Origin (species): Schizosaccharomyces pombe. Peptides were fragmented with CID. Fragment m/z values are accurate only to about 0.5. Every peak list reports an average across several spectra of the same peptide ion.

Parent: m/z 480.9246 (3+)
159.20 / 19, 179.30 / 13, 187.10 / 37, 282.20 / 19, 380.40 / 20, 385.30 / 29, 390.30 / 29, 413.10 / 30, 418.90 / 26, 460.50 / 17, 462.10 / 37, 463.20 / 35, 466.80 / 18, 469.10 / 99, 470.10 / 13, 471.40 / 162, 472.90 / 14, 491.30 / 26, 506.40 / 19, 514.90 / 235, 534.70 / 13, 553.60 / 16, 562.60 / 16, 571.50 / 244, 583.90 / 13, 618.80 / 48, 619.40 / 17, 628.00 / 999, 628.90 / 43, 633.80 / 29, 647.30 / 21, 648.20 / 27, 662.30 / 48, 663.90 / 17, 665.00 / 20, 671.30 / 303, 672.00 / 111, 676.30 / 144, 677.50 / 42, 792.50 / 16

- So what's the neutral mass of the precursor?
  1439.752 Da. Working: subtract the proton mass 1.00728 from the m/z, then multiply by 3.

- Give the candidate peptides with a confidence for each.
  VSLLVHDWTTNR
Chance of being right: 99%
Also possible: none close

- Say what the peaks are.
    187.10 b2
  385.30 a4
  390.30 y3
  491.30 y4
  514.90 y8^2
  571.50 y9^2
  628.00 y10^2
  633.80 b11^2
  671.30 y11^2

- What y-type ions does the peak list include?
  y3, y4, y8, y9, y10 and y11.

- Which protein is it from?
  Pyridoxamine 5'-phosphate oxidase C1952.08c homolog (SPAC1952.08c, Q9UUK0), residues 79 to 90.

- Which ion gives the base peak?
  Ion: y10^2. m/z: 628.00. Corresponds to the last 10 residues (LLVHDWTTNR), charge 2+.